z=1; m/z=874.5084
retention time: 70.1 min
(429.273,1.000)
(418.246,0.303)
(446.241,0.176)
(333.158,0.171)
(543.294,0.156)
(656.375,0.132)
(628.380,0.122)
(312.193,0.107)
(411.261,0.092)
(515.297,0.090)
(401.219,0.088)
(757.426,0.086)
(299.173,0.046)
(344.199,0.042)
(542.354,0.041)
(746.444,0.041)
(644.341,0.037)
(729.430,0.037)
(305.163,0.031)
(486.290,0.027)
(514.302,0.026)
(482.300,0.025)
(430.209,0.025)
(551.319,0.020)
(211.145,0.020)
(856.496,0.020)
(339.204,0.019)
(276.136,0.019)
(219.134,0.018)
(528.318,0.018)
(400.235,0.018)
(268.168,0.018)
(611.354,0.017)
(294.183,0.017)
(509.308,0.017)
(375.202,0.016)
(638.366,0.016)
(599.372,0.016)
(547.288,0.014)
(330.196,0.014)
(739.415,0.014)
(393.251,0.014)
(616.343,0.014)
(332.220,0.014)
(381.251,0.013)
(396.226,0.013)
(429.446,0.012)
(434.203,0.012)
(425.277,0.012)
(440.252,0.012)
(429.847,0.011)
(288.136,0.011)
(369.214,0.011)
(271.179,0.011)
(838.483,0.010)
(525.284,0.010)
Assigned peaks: 211.145 int(LP), 219.134 y_2, 268.168 int(GLP), 276.136 b_3, 294.183 int(PIT-H2O), 305.163 a_4, 312.193 int(PIT), 332.220 y_3, 333.158 b_4, 381.251 int(GLPI), 411.261 y_4-H2O, 418.246 a_5, 425.277 int(LPIT), 429.273 y_4, 446.241 b_5, 515.297 a_6, 525.284 b_6-H2O, 542.354 y_5, 543.294 b_6, 599.372 y_6, 628.380 a_7, 638.366 b_7-H2O, 656.375 b_7, 729.430 a_8, 739.415 b_8-H2O, 746.444 y_7, 757.426 b_8, 856.496 p-H2O
Interpretation: GAFGLPITV
Certainty: confident, 99%
Mods: none
Molecular formula: C42H67N9O11
Calculated mass: 873.4960 Da
Mass error: +5.9 ppm
Backbone bonds with an ion: 7 of 8
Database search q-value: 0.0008
Taxon: Homo sapiens
Order taken from the database: G1-A2

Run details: Organism(s): Homo sapiens. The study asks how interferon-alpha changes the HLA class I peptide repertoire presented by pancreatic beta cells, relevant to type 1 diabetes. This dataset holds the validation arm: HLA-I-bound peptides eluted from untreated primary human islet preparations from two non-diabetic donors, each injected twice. Experimental condition: material: pancreatic islets; clinical group: non-diabetic donor; treatment: none (untreated); extract: HLA class I-bound peptides (W6/32 immunoprecipitation). Protease digestion: not performed. Instrument = timsTOF SCP.